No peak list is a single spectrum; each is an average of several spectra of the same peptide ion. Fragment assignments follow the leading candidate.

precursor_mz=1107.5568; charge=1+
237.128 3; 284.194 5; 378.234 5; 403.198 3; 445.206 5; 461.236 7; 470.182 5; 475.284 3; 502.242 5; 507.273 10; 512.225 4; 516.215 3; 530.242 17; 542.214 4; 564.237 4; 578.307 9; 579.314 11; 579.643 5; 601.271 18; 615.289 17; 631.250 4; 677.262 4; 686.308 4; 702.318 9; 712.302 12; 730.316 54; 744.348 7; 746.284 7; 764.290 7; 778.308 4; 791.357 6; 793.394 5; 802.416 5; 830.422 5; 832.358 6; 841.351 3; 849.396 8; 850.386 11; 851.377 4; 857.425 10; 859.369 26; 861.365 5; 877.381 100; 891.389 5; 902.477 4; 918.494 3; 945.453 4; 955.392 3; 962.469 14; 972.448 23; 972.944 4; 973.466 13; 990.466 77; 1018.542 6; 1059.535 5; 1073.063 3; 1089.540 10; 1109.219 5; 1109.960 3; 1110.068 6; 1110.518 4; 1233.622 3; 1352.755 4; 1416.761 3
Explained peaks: y(3) +FLV = 378.234, y(4) +E = 507.273, y(5) +A = 578.307, b(5) = 530.242, b(6) +A = 601.271, b(7) +E = 730.316, b(8) +F = 877.381, b(9) +L = 990.466, b(5)-18 = 512.225, b(7)-18 = 712.302, b(8)-18 = 859.369, b(9)-18 = 972.448, a(5) = 502.242, a(7) = 702.318, a(8) = 849.396, a(9) = 962.469, p-18 = 1089.540, int AEFL = 461.236, b(9)-18 iso1 = 973.466
Match: SLDDVAEFLV
Match probability: 99%
Modifications: none
Formula: C50H78N10O18
Share of listed intensity explained: 65%
Order not fixed by the main ion series: S1-V5

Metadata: The sample was prepared from Zea mays. Which fragmentation method? CID.